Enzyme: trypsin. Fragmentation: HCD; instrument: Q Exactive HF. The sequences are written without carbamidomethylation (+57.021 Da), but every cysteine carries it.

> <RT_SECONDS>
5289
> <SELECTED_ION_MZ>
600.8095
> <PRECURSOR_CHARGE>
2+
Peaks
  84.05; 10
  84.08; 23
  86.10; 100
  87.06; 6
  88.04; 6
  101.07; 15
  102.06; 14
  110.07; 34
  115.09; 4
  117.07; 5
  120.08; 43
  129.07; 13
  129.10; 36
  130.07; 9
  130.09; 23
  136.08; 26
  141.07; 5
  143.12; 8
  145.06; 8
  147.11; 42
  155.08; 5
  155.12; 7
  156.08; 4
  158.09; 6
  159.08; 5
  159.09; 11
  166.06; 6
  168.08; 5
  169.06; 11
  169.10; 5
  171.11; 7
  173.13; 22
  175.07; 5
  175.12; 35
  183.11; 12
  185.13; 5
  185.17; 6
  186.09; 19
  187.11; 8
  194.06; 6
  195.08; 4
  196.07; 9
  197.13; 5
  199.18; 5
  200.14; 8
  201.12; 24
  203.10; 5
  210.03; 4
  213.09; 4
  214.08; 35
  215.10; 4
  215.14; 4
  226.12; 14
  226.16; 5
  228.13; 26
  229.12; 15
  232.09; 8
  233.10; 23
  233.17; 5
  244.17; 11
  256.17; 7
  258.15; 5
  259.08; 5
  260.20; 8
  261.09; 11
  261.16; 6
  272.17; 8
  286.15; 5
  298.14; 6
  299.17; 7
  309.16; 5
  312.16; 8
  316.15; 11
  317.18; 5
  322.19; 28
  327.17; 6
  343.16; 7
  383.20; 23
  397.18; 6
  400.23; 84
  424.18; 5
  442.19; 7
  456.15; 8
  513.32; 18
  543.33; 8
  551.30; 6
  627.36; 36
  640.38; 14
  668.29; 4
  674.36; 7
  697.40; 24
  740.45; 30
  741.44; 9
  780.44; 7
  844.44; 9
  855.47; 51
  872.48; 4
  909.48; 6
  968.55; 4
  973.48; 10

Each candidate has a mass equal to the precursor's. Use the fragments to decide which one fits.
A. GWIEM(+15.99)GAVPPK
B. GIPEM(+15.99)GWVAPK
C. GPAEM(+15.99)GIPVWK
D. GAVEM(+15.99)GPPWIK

D, sequence GAVEM(+15.99)GPPWIK. b and y ions matched in the spectrum: 3 for A, 3 for B, 3 for C and 9 for D.

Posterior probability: 99%
Fragment assignments: 147.11 y1, 260.20 y2, 543.33 y4, 640.38 y5, 697.40 y6, 844.44 y7, 973.48 y8, 129.07 b2, 228.13 b3, 129.10 y1-H2O, 130.09 y1-NH3, 780.44 y7-CH4SO, 909.48 y8-CH4SO, 101.07 a2, 200.14 a3, 84.05 immonium E-H2O, 84.08 immonium K-NH3, 86.10 immonium L/I, 102.06 immonium E, 159.09 immonium W
Likely also present: GSSLDLNIPQR/2 at m/z 600.32, with 145.06 b2, 175.12 y1, 232.09 b3, 400.23 y3, 513.32 y4, 627.36 y5, 740.45 y6, 855.47 y7, 968.55 y8